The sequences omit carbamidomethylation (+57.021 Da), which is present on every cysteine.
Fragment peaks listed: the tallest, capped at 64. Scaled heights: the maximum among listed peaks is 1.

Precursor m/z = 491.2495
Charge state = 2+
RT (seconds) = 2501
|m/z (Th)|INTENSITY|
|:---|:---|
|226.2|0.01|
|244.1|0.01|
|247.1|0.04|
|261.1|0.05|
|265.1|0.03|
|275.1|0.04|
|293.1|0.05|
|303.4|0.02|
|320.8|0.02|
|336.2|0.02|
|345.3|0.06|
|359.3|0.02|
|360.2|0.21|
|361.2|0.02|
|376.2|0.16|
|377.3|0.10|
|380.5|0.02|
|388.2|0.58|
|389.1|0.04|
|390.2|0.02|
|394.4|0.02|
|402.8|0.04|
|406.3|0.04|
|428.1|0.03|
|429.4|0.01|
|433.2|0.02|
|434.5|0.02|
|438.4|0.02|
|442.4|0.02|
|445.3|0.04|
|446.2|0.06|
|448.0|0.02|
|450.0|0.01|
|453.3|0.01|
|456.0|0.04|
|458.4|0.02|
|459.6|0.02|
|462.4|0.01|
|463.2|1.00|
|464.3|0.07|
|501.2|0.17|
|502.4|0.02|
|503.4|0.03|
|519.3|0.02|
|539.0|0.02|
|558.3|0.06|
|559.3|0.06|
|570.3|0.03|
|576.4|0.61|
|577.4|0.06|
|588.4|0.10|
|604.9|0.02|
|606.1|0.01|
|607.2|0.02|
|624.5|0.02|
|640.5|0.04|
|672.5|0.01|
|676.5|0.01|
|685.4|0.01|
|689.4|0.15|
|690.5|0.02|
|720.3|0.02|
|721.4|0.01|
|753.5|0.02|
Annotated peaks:
463.2 y_4
576.4 y_5
388.2 b_3-18
501.2 b_4-18
376.2 y_3
689.4 y_6
588.4 b_5-18
464.3 y_4 isotope
446.2 y_4-17
558.3 y_5-18
577.4 y_5 isotope
293.1 b_2
261.1 y_2
389.1 b_3-18 isotope
445.3 y_4-18
275.1 b_2-18
406.3 b_3
265.1 a_2
502.4 b_4-18 isotope
519.3 b_4
690.5 y_6 isotope
Possible peptides:
  EYILSDNK [0.99]
Modifications: none; Calculated mass: 980.4815 Da; Precursor error: +3.0 ppm; Backbone bonds with an ion: 5 of 7; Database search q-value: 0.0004; Protein: DUF1410 domain-containing protein (mhp447, Q600K8); Taxon: Mesomycoplasma hyopneumoniae; Observed mass: 980.484 Da; Residues whose order the peaks leave open: E1-Y2, N7-K8

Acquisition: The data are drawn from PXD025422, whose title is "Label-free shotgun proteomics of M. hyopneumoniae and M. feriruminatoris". The study covers Mesomycoplasma hyopneumoniae 232 and Mycoplasma feriruminatoris. enzyme=trypsin. Fragmentation by CID; spectra measured on LTQ Orbitrap Velos. Fragments were measured at unit resolution, so match them within 0.5 m/z.